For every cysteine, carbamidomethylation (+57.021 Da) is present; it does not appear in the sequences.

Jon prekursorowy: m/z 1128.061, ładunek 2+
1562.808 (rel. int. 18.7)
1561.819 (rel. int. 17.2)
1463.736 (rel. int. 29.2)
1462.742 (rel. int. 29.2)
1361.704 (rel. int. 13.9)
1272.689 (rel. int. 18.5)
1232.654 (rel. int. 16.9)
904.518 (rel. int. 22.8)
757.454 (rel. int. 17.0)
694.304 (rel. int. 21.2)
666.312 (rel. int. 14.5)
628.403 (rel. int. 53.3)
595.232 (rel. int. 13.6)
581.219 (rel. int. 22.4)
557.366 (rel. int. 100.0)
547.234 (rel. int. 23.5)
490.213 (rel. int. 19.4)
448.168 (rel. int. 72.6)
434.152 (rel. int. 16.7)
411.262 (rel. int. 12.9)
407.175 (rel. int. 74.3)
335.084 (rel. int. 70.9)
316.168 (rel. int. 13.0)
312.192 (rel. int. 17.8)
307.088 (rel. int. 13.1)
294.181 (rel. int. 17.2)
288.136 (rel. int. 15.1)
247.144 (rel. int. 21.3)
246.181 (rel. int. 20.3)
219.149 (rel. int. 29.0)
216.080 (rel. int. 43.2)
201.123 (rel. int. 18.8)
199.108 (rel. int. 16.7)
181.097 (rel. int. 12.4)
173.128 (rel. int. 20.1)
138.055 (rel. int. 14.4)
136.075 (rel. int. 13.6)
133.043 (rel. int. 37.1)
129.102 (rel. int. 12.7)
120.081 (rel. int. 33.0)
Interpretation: (carb)-FVCMLVTEDNVFEAPTIVK - 99%
PTMs: carbamylation on the N-terminus
Molecular formula: C101H159N23O31S2
Source protein: CD166 antigen (ALCAM, Q13740)
Residues: 111-129
Organism: Homo sapiens
Measured neutral mass: 2254.107 Da
What each peak is:
246.181 y_2 +VK
557.366 y_5 +PTI
628.403 y_6 +A
757.454 y_7 +E
904.518 y_8 +F
1232.654 y_11 +DNV
1361.704 y_12 +E
1462.742 y_13 +T
1561.819 y_14 +V
581.219 b_4
694.304 b_5 +L
129.102 y_1-H2O
666.312 a_5
294.181 int. PTI-H2O
312.192 int. PTI
411.262 int. PTIV
120.081 F immonium
133.043 C(cam) immonium
1463.736 y_13 13C

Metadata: Sample source (organism): Homo sapiens. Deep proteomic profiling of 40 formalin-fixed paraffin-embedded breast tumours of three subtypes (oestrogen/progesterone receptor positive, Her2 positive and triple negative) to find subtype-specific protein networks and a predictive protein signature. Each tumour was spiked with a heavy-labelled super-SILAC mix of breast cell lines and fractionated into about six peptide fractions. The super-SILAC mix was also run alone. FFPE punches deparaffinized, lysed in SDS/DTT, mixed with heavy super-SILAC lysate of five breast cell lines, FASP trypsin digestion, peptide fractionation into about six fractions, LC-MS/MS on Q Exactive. The sample: material: breast tumour tissue (FFPE) spiked with super-SILAC mix. Digestion protease: trypsin. Precursor fragmentation: HCD.